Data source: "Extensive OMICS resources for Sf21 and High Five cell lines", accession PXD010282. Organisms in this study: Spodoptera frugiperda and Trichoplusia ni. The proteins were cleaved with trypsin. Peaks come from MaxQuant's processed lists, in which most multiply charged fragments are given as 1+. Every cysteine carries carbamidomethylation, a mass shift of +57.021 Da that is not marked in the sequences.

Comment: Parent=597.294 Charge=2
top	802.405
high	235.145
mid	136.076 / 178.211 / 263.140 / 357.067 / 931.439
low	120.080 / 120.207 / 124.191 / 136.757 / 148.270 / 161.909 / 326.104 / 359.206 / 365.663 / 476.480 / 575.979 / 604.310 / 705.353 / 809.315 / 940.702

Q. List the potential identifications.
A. VYEPTGSTPSR
Certainty: almost certain, 99%

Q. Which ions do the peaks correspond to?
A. [(136.076, "Imm-Y"), (235.145, "a2"), (263.140, "b2"), (359.206, "y3"), (604.310, "y6"), (705.353, "y7"), (802.405, "y8"), (931.439, "y9")]

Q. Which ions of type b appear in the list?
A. b2.